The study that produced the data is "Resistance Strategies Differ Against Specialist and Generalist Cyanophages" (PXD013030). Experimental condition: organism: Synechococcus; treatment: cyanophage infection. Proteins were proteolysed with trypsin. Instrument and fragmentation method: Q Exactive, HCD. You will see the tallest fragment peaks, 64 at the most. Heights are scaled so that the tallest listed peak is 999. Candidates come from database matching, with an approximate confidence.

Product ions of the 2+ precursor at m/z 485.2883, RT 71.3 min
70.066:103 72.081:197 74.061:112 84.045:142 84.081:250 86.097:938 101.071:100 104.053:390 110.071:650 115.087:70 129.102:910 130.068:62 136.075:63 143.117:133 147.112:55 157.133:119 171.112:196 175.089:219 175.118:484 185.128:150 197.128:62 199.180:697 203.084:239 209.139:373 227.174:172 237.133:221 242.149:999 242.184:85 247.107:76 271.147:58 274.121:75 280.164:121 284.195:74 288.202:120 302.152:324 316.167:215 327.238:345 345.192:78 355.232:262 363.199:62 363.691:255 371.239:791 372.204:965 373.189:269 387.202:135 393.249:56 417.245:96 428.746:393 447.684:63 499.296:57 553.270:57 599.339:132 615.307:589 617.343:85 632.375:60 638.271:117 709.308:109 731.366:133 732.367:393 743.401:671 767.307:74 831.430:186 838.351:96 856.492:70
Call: LLKEDPVR
Est. probability: 0.95
Modifications: none | Molecular formula: C43H76N12O13 | Calculated monoisotopic mass: 968.5655 Da | Error: -3.5 ppm | Precursor neutral mass: 968.562 Da | Order not fixed by the main ion series: E4-D5, P6-V7
Peak labels: 70.066 imm(P); 72.081 imm(V); 84.045 imm(E-H2O); 84.081 imm(K-NH3); 86.097 imm(L/I); 175.118 y1; 197.128 int(PV); 199.180 a2; 227.174 b2; 242.184 int(LK); 363.199 y6-H2O^2; 363.691 y6-NH3^2; 371.239 y3; 372.204 y6^2; 428.746 y7^2; 599.339 b5; 615.307 y5; 743.401 y6; 856.492 y7